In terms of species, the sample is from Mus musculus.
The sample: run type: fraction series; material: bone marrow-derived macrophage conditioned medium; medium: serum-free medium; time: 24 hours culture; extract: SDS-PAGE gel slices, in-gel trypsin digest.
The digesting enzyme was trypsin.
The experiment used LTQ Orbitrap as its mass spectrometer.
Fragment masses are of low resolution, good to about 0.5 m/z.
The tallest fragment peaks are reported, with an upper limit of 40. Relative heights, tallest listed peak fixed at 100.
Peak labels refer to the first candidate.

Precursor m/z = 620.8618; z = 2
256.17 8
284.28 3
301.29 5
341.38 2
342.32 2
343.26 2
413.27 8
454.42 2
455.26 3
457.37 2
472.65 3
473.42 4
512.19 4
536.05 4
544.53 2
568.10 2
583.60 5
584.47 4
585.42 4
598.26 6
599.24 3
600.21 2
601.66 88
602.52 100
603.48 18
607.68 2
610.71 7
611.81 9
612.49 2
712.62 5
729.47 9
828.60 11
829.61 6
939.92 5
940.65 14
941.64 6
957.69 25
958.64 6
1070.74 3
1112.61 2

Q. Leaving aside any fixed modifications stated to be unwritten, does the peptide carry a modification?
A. Yes, namely carbamidomethylation on the N-terminus.

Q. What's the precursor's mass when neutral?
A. 1239.709 Da. Working: subtract the proton mass 1.00728 from the m/z, then multiply by 2.

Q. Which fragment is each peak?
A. 256.17 = a2, 301.29 = y3, 413.27 = b3, 457.37 = y4, 536.05 = y10^2+, 601.66 = y6, 611.81 = p-H2O^2+, 712.62 = y7-NH3, 729.47 = y7, 828.60 = y8, 829.61 = y8 M+1, 940.65 = b8, 941.64 = b8 M+1, 957.69 = y9, 958.64 = y9 M+1, 1070.74 = y10

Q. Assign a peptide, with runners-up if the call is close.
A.
1. [+57.0215]-LLEVQGSRPGK | 85%

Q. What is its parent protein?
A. Serine/threonine-protein phosphatase PP1-alpha catalytic subunit (Ppp1ca, P62137), residues 16 to 26.

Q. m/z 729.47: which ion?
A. m/z 729.47: y7, the last 7 residues (QGSRPGK), charge 1+.

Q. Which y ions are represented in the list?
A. y3, y4, y6, y7, y8, y9 and y10.